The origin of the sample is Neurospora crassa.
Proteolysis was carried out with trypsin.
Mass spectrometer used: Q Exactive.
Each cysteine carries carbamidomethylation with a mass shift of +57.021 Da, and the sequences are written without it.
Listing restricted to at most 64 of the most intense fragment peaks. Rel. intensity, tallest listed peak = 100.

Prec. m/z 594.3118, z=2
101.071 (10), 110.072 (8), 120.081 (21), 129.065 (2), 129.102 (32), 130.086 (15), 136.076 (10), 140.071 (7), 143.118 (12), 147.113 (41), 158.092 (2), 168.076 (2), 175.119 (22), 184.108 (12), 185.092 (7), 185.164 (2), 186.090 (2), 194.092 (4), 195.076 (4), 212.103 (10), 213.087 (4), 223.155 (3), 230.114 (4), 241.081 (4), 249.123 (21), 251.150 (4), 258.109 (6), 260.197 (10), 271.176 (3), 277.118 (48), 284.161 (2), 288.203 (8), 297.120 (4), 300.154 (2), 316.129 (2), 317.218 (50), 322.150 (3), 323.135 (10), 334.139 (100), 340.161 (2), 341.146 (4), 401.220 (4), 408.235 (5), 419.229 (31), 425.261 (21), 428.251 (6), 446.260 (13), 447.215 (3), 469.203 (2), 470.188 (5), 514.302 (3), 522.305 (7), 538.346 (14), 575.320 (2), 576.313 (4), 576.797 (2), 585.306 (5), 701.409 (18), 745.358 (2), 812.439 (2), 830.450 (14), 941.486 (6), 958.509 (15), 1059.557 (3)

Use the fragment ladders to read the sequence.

The neutral mass calculated from the precursor m/z 594.3118 and charge 2+ is 1186.609 Da.

From a start of water plus a proton (19.018), the y ions read from the C-terminal end:
y1 175.119: +156.101 = R
y2 288.203: +113.084 = L/I
y3 425.261: +137.058 = H
y4 538.346: +113.085 = L/I
y5 701.409: +163.063 = Y
y6 830.450: +129.041 = E
y7 958.509: +128.059 = Q
y8 1059.557: +101.048 = T
The last y ion falls 128.06 short of MH+, which corresponds to Q

QTQEYIHIR matches; calculated mass 1186.609 Da. Note that the steps do not separate L from I.

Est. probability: 99%
Assignments:
101.071 a1+
110.072 imm. H
136.076 imm. Y
158.092 y1-NH3+
175.119 y1+
212.103 b2-H2O+
213.087 b2-NH3+
230.114 b2+
271.176 y2-NH3+
288.203 y2+
340.161 b3-H2O+
341.146 b3-NH3+
408.235 y3-NH3+
425.261 y3+
469.203 b4-H2O+
470.188 b4-NH3+
538.346 y4+
585.306 precursor-H2O++
701.409 y5+
745.358 b6-H2O+
812.439 y6-H2O+
830.450 y6+
941.486 y7-NH3+
958.509 y7+
1059.557 y8+